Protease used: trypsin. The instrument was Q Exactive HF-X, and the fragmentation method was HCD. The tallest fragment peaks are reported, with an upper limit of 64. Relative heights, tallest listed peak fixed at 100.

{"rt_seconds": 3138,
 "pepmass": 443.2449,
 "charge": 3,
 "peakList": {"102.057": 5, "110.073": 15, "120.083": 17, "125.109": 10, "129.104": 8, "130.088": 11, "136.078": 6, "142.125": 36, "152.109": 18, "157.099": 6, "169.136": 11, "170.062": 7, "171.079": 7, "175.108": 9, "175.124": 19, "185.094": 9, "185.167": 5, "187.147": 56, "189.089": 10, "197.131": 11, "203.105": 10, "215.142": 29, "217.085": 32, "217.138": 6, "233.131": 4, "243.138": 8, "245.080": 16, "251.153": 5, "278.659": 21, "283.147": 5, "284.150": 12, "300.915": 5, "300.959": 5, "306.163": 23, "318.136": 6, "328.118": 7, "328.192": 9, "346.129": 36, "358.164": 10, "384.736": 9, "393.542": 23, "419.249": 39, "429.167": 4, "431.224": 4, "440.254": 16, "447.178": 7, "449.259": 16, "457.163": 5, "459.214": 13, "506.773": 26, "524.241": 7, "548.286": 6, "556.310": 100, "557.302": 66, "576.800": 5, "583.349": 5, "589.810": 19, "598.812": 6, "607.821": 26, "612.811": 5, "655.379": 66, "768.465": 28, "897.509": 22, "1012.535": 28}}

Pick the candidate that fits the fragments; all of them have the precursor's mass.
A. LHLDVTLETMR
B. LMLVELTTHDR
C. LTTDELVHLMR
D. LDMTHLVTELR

C, LTTDELVHLMR. The matched b and y ions number 3 for A, 1 for B, 14 for C and 1 for D.

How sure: very strong, 99%
Fragment annotation:
* 102.057 = imm(E)
* 110.073 = imm(H)
* 175.108 = TT-CO internal
* 175.124 = y1
* 185.094 = TT-H2O internal
* 187.147 = a2
* 189.089 = TD-CO internal
* 197.131 = b2-H2O
* 203.105 = TT internal
* 215.142 = b2
* 217.085 = TD internal
* 243.138 = EL internal
* 245.080 = DE internal
* 251.153 = HL internal
* 278.659 = y4(2+)
* 306.163 = y2
* 318.136 = TTD internal
* 328.118 = TDE-H2O internal
* 328.192 = y5(2+)
* 346.129 = TDE internal
* 358.164 = DEL internal
* 384.736 = y6(2+)
* 419.249 = y3
* 431.224 = b4
* 440.254 = y7-H2O(2+)
* 447.178 = TTDE internal
* 449.259 = y7(2+)
* 459.214 = TDEL internal
* 506.773 = y8(2+)
* 548.286 = y9-H2O(2+)
* 556.310 = y4
* 557.302 = y9(2+)
* 598.812 = y10-H2O(2+)
* 607.821 = y10(2+)
* 655.379 = y5
* 768.465 = y6
* 897.509 = y7
* 1012.535 = y8